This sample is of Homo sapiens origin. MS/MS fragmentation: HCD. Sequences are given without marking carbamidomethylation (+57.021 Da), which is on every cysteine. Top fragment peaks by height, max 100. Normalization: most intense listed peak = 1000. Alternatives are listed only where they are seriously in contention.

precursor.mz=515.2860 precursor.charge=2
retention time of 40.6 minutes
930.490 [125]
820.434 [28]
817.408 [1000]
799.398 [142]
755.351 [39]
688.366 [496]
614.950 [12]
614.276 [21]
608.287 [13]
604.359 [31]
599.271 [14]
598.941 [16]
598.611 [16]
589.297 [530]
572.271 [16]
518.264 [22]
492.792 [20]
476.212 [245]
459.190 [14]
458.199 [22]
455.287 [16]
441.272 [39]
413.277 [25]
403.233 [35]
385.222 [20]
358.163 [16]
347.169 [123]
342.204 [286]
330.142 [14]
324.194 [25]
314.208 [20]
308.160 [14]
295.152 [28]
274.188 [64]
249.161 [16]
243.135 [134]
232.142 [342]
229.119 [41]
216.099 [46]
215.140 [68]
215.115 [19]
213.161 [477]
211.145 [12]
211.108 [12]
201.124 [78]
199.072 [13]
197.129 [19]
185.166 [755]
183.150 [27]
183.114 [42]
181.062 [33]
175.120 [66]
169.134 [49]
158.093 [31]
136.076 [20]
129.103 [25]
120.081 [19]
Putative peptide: VLEVLEDGR
Est. probability: 0.99
Error: +7.0 ppm | From protein: Epidermal growth factor receptor kinase substrate 8-like protein 2 (EPS8L2, Q9H6S3) | Residues: 518-526 | Taxon: Homo sapiens | Measured neutral mass: 1028.557 Da | Order not shown by the fragments: none
Peak annotations:
175.120 y1
232.142 y2
347.169 y3
476.212 y4
589.297 y5
295.152 y5(2+)
688.366 y6
817.408 y7
930.490 y8
213.161 b2
342.204 b3
441.272 b4
158.093 y1-17
215.115 y2-17
330.142 y3-17
458.199 y4-18
459.190 y4-17
572.271 y5-17
799.398 y7-18
324.194 b3-18
185.166 a2
314.208 a3
413.277 a4
201.124 internal-EV-28
211.108 internal-EV-18
215.140 internal-LE-28
229.119 internal-EV
243.135 internal-LE
358.163 internal-LED
455.287 internal-LEVL